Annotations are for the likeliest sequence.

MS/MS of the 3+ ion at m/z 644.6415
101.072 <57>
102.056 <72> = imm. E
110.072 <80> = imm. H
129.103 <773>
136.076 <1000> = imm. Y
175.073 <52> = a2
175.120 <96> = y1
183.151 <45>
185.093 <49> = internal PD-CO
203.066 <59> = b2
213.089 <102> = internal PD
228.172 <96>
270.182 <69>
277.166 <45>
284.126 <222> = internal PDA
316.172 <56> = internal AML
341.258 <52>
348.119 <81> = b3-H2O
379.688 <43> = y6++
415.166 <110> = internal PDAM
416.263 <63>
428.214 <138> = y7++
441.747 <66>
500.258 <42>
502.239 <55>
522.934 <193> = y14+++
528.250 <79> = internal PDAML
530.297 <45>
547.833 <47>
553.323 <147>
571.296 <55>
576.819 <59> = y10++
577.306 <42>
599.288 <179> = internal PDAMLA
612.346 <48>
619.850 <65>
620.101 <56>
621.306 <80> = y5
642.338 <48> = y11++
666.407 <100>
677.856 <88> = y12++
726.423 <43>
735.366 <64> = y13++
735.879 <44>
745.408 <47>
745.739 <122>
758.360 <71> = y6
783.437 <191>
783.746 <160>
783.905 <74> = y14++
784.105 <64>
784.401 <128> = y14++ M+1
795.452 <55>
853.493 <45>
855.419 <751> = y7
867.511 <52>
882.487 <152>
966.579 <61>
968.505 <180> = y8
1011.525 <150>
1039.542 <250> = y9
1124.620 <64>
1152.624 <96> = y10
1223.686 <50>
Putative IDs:
1. DSYPDAMLALPHSEMVR [confident, 99%]
PTMs: none
Elemental formula: C83H130N22O27S2
Mass error: +5.7 ppm
Bond coverage: 12 of 16
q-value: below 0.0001
Protein match: Phenylacetate-coenzyme A ligase (C3Y92_12505, A0A4P6HLI3)
Location: 69-85
Observed mass: 1930.903 Da
Stretches of unproven order: D1-S2, S13-V16
Apparently also in the isolation window: VKLSATARPVAVQELESELHQLR, charge 4, m/z 644.37; its peaks: 228.172 -> b2, 341.258 -> b3, 416.263 -> y3, 553.323 -> y4, 666.407 -> y5, 795.452 -> y6, 882.487 -> y7, 1011.525 -> y8, 1124.620 -> y9

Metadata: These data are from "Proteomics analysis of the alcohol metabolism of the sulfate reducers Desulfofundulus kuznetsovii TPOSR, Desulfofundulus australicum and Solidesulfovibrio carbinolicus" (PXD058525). The sample: material: cells; genotype: wild type; treatment: electron donor: ethanol; dose: 20 mM; medium: sulfate basal medium with cobalt and vitamin B12; time: mid-exponential phase. Digestion enzyme: trypsin. The fragmentation method was HCD, and the measurements were made on Orbitrap Exploris 480.